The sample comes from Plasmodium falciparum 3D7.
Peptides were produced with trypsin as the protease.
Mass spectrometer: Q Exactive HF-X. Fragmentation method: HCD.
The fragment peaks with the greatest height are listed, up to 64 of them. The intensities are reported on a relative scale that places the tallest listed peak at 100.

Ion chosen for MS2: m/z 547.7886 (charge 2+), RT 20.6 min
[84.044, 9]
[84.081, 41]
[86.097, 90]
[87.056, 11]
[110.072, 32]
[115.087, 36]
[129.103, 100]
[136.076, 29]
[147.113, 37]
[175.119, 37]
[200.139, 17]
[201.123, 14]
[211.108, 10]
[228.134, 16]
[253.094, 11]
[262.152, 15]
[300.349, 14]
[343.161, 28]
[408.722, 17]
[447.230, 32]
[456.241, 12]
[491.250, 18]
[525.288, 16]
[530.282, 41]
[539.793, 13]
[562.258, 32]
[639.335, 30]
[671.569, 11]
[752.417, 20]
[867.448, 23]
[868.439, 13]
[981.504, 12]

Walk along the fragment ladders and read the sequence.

Precursor: m/z 547.7886; charge: 2+; neutral mass: 1093.563 Da.

y-ion ladder, read starting at the C-terminus, from H2O plus a proton (19.018):
y1 175.119: +156.101 = R
y(n) 525.288: +350.169 = an open gap
y(n) 639.335: +114.047 = N
y(n) 752.417: +113.082 = L/I
y(n) 867.448: +115.031 = D
y(n) 981.504: +114.056 = N
The last y ion falls 113.07 short of MH+, which corresponds to L/I

From a start of one proton (1.007), the b ions read from the N-terminal end:
b2 228.134: +227.127 = a gap (could be A + R, or L/I + N, or Q + V, in either order)
b3 343.161: +115.027 = D
b4 456.241: +113.080 = L/I

Putting the steps together: LNDLN{350.169}R. This is not a full sequence. Each L may be isoleucine.

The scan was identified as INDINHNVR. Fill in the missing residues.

HNV accounts for the 350.169 gap (calc. 350.170).
The peptide's calculated mass is 1093.563 Da.

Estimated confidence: 0.99
Annotation: {"86.097": "immonium L/I", "87.056": "immonium N", "110.072": "immonium H", "175.119": "y1", "200.139": "a2", "211.108": "b2-17", "228.134": "b2", "343.161": "b3", "456.241": "b4", "491.250": "y8^2", "525.288": "y4", "639.335": "y5", "752.417": "y6", "867.448": "y7", "981.504": "y8"}